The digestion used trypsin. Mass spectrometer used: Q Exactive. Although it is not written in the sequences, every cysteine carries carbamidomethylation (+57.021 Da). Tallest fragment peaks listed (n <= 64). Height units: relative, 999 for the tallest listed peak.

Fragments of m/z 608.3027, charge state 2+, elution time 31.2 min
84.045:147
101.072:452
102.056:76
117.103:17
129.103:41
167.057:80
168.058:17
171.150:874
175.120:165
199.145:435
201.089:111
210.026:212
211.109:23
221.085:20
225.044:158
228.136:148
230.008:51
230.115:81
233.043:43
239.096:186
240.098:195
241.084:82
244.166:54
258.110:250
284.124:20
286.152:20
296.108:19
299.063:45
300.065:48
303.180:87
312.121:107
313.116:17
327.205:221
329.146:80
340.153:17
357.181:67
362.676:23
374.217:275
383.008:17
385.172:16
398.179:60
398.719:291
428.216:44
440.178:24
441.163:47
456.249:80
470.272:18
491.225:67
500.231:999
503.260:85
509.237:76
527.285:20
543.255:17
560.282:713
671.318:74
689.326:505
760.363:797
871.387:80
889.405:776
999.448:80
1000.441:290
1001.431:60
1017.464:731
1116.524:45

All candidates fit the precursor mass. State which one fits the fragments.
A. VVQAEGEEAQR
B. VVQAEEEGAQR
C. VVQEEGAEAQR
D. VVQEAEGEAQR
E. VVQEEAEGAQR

Chosen: D (VVQEAEGEAQR).

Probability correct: 99%
Fragment annotation:
| m/z | ion |
|---|---|
| 175.120 | y1 |
| 303.180 | y2 |
| 374.217 | y3 |
| 503.260 | y4 |
| 560.282 | y5 |
| 689.326 | y6 |
| 760.363 | y7 |
| 889.405 | y8 |
| 1017.464 | y9 |
| 509.237 | y9(2+) |
| 199.145 | b2 |
| 327.205 | b3 |
| 456.249 | b4 |
| 527.285 | b5 |
| 286.152 | y2-NH3 |
| 543.255 | y5-NH3 |
| 671.318 | y6-H2O |
| 999.448 | y9-H2O |
| 1000.441 | y9-NH3 |
| 500.231 | y9-H2O(2+) |
| 171.150 | a2 |
| 201.089 | internal-EA |
| 228.136 | internal-VQ |
| 230.115 | internal-QE-CO |
| 240.098 | internal-QE-H2O |
| 258.110 | internal-QE |
| 329.146 | internal-QEA |
| 357.181 | internal-VQE |
| 428.216 | internal-VQEA |
| 84.045 | Imm-E-H2O |
| 101.072 | Imm-Q |
| 102.056 | Imm-E |